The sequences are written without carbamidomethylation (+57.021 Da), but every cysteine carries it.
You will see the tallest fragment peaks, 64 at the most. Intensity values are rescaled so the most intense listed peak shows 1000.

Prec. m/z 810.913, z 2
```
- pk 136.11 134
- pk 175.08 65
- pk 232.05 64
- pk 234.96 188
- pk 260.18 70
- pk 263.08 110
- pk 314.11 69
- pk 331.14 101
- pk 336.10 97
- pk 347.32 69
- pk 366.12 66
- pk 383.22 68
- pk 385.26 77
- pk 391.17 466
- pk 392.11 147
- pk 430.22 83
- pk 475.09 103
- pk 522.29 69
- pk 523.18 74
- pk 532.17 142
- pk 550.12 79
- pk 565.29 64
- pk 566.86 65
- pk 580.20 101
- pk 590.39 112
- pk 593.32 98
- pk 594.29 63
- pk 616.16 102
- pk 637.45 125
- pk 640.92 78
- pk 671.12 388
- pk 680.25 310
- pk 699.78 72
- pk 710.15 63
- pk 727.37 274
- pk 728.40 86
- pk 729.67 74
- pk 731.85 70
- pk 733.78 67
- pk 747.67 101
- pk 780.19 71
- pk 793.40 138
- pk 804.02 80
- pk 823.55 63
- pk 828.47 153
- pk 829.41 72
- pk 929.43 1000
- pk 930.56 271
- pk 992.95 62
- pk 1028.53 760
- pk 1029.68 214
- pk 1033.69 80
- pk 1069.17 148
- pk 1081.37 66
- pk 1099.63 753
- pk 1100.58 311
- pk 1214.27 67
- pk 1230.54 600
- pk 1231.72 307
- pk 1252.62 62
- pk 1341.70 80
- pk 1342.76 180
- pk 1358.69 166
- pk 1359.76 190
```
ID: YVQMAVTTHSTNLR
Confidence: 99%
Modifications: none
Calculated mass: 1619.8090 Da
Explained intensity: 64%
Cleavages seen: 9 of 13
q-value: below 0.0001
Neutral mass: 1619.811 Da
Residues whose order the peaks leave open: Y1-V2, S10-L13
Peaks accounted for: [(175.08, "y_1"), (263.08, "b_2"), (385.26, "y_3-NH3"), (391.17, "b_3"), (392.11, "b_3+i"), (522.29, "b_4"), (565.29, "a_5"), (590.39, "y_5"), (593.32, "b_5"), (680.25, "y_12²⁺"), (727.37, "y_6"), (728.40, "y_6+i"), (793.40, "b_7"), (828.47, "y_7"), (829.41, "y_7+i"), (929.43, "y_8"), (930.56, "y_8+i"), (1028.53, "y_9"), (1029.68, "y_9+i"), (1099.63, "y_10"), (1100.58, "y_10+i"), (1230.54, "y_11"), (1231.72, "y_11+i"), (1341.70, "y_12-NH3"), (1358.69, "y_12")]

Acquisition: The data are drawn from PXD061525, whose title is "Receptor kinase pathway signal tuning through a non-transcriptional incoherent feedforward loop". The origin of the sample is Arabidopsis thaliana. The sample: treatment: CLE45 peptide; material: roots; dose: 20 nM; time: 3 h treatment; extract: anti-GFP immunoprecipitate, gel lane 15-250 kDa. Protease: trypsin. The mass spectrometer used for acquisition was Orbitrap Fusion. Fragment tolerance: 0.5 m/z.